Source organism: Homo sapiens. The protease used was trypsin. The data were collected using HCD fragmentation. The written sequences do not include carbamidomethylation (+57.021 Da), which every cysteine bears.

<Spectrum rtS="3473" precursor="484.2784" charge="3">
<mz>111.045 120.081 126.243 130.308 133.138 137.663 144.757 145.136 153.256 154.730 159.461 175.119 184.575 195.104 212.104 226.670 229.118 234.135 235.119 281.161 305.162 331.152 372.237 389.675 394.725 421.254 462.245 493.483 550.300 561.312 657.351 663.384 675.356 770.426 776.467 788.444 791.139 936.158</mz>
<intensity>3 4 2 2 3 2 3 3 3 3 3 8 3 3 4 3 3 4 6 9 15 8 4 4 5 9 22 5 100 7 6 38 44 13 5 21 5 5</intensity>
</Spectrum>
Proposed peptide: HPNLVNLIEVFR, probability 50%; alternatively HPNLVNLLEVFR, probability 50%
Leucine and isoleucine cannot be told apart here.
Measured neutral mass: 1449.813 Da
Fragment assignments (best match):
| m/z | ion |
|---|---|
| 120.081 | imm F |
| 175.119 | y1 |
| 212.104 | int PN |
| 229.118 | int EV |
| 235.119 | b2 |
| 281.161 | b5 2+ |
| 305.162 | y2-NH3 |
| 331.152 | b3-H2O |
| 394.725 | b7 2+ |
| 421.254 | y3 |
| 462.245 | b4 |
| 550.300 | y4 |
| 561.312 | b5 |
| 657.351 | b6-H2O |
| 663.384 | y5 |
| 675.356 | b6 |
| 770.426 | b7-H2O |
| 776.467 | y6 |
| 788.444 | b7 |